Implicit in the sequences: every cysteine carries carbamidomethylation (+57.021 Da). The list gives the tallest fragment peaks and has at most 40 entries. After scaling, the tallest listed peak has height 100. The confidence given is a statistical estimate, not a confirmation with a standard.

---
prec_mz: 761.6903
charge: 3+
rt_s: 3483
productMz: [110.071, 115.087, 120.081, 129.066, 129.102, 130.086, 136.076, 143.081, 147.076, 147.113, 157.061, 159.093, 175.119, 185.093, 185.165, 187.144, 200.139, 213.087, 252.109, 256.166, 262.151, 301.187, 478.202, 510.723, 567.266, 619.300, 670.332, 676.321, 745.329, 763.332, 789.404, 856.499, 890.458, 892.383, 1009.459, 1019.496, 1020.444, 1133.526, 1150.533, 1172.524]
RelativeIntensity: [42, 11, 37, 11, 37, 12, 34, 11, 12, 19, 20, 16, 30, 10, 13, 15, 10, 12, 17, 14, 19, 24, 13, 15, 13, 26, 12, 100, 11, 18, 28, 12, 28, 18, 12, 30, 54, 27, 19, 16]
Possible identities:
- NHPEPSTEQLMETLGGNLCR: 99%
Mods: only the fixed ones | Monoisotopic mass: 2282.0420 Da
Ions assigned: [(110.071, "immonium H"), (175.119, "y1"), (185.093, "int(PS)"), (252.109, "b2"), (478.202, "b4"), (510.723, "b9²⁺"), (567.266, "b10²⁺"), (619.300, "y5"), (676.321, "y6"), (745.329, "b7-H2O"), (763.332, "b7"), (789.404, "y7"), (890.458, "y8"), (892.383, "b8"), (1019.496, "y9"), (1020.444, "b9"), (1133.526, "b10"), (1150.533, "y10")]

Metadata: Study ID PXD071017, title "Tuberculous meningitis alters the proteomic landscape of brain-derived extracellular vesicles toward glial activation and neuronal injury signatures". The specimen is from Oryctolagus cuniculus. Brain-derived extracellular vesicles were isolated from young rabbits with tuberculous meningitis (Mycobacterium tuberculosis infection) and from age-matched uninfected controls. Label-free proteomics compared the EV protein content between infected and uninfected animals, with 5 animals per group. Experimental condition: material: brain-derived extracellular vesicles. The protease here was trypsin. Acquisition was done on Orbitrap Exploris 240.